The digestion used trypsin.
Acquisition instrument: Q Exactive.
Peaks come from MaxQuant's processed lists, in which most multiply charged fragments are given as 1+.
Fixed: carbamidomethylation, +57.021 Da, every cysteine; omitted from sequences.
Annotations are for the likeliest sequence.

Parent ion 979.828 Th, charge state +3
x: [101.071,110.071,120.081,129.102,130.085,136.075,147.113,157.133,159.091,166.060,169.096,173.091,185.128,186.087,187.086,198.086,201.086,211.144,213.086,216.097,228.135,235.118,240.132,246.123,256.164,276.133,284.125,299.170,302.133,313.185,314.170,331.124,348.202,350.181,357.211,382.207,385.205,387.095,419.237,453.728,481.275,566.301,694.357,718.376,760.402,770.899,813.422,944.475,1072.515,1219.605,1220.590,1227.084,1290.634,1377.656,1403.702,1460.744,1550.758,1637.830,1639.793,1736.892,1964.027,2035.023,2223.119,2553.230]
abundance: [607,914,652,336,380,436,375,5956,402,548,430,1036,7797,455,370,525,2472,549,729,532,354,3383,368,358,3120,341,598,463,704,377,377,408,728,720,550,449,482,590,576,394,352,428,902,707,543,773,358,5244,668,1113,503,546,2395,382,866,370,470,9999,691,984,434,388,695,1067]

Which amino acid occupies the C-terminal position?
Residue: arginine (R).

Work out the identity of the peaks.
{"y6": 718.376, "y8 +PE": 944.475, "y9 +Q": 1072.515, "y10 +F": 1219.605, "y11 +A": 1290.634, "y12 +L": 1403.702, "y13^2 +H": 770.899, "y14 +P": 1637.830, "y15 +V": 1736.892, "y17 +NL": 1964.027, "y20 +STA": 2223.119, "y23 +TND": 2553.230, "b2 +AL": 185.128, "b3 +A": 256.164, "b4 +E": 385.205, "a2": 157.133, "a4": 357.211, "internal-TA": 173.091, "internal-AN": 186.087, "internal-TN-H2O": 198.086, "internal-AE": 201.086, "internal-TN": 216.097, "internal-NL": 228.135, "internal-PH": 235.118, "internal-FQ": 276.133, "internal-AET-H2O": 284.125, "internal-ANL": 299.170, "internal-AET": 302.133, "internal-LAE": 314.170, "internal-TND": 331.124, "internal-PHL": 348.202, "internal-PHLA": 419.237, "internal-PHLAF": 566.301, "imm. Q": 101.071, "imm. H": 110.071, "imm. F": 120.081}

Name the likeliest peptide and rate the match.
ALAETNDSTANLVPHLAFQPETLNNTR
Conf.: very strong
Not ruled out: none

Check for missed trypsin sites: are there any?
The peptide contains none.